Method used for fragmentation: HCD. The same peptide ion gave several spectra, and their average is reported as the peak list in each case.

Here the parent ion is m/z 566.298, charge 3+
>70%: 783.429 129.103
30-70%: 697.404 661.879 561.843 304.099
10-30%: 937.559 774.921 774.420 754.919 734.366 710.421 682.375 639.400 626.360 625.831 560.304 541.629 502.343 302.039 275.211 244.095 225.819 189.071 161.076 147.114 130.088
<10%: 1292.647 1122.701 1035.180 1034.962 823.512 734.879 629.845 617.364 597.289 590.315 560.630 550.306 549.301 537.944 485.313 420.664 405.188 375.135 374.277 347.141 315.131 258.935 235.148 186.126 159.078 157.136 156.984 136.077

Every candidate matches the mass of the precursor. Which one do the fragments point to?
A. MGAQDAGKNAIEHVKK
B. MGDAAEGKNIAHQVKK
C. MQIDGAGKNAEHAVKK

Select B (MGDAAEGKNIAHQVKK).

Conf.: 99%
Matched peaks:
| m/z | ion |
|---|---|
| 129.10 | y1-H2O |
| 130.09 | y1-NH3 |
| 147.11 | y1 |
| 161.08 | a2 |
| 186.13 | int(GK) |
| 189.07 | b2 |
| 244.10 | int(GDA) |
| 275.21 | y2 |
| 304.10 | b3 |
| 315.13 | int(GDAA) |
| 347.14 | a4 |
| 374.28 | y3 |
| 375.14 | b4 |
| 485.31 | y4-NH3 |
| 502.34 | y4 |
| 560.30 | prec-H2O+++ |
| 560.63 | prec-NH3+++ |
| 561.84 | y10++ |
| 617.36 | y11-H2O++ |
| 626.36 | y11++ |
| 639.40 | y5 |
| 661.88 | y12++ |
| 697.40 | y13++ |
| 710.42 | y6 |
| 754.92 | y14++ |
| 774.42 | y15-H2O++ |
| 774.92 | y15-NH3++ |
| 783.43 | y15++ |
| 823.51 | y7 |
| 937.56 | y8 |
| 1122.70 | y10 |